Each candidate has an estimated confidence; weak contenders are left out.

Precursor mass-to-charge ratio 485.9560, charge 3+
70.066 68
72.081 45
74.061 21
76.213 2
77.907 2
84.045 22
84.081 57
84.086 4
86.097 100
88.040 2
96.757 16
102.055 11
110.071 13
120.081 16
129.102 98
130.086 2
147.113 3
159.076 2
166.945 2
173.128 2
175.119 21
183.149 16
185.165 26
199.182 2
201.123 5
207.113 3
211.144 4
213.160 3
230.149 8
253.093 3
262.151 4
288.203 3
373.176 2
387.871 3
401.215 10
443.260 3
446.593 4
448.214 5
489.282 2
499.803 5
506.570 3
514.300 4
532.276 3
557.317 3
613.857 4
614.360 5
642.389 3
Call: TKLDISGVKLPER
Probability correct: 0.99
Next best: none found
Mods: none | Monoisotopic mass: 1454.8457 Da | Error: +0.3 ppm | Explained intensity: 65% | Bond coverage: 8 of 12 | Source protein: Large ribosomal subunit protein eL6 (TRIADDRAFT_37142, B3RMU2) | Observed mass: 1454.846 Da | Residues the ladder does not order: T1-K2, S6-V8, P11-E12
Matched peaks: 70.07 [immonium P], 72.08 [immonium V], 74.06 [a1], 84.05 [immonium E-H2O], 84.08 [immonium K-NH3], 86.10 [immonium L/I], 88.04 [immonium D], 102.06 [immonium E], 173.13 [internal IS-CO], 175.12 [y1], 183.15 [internal LP-CO], 201.12 [internal IS], 211.14 [internal LP], 230.15 [b2], 401.22 [y3], 443.26 [y8++], 499.80 [y9++], 514.30 [y4], 557.32 [y10++], 613.86 [y11++], 614.36 [y11++ isotope], 642.39 [y5]

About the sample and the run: Source organism: Trichoplax sp. H2. Sample conditions: material: whole animals. The digestion used trypsin. These are HCD spectra acquired on Q Exactive.